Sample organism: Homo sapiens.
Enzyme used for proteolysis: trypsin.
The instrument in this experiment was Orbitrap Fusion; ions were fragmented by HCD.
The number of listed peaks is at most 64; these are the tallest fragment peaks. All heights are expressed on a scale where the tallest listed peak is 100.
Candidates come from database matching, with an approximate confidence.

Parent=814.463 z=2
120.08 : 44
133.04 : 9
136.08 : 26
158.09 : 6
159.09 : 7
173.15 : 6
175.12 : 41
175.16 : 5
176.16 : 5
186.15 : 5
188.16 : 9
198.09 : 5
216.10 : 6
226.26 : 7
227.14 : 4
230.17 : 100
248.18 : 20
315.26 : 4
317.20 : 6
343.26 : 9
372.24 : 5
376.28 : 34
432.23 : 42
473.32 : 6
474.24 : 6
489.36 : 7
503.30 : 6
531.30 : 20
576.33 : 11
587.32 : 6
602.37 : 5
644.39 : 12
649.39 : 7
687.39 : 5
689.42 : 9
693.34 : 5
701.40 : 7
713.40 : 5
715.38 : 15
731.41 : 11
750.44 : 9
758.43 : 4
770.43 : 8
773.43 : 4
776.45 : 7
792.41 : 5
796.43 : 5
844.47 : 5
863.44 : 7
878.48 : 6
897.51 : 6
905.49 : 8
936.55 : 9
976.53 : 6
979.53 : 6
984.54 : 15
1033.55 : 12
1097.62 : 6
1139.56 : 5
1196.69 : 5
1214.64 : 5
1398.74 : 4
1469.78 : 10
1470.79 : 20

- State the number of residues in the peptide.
  Peptide length = 10 residues.

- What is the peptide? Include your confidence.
  (tmt)-SDVISFTC(cam)LK(tmt) 90%

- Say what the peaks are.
  m/z 230.17: cleaved tag
m/z 120.08: F immonium
m/z 432.23: b2+
m/z 376.28: y1+
m/z 531.30: b3+
m/z 984.54: y6+
m/z 644.39: b4+
m/z 731.41: b5+
m/z 750.44: y4+
m/z 133.04: C(cam) immonium
m/z 649.39: y3+
m/z 489.36: y2+
m/z 317.20: b1+
m/z 1097.62: y7+
m/z 878.48: b6+
m/z 979.53: b7+
m/z 897.51: y5+
m/z 503.30: a3+
m/z 1196.69: y8+
m/z 713.40: b5-H2O+
m/z 1139.56: b8+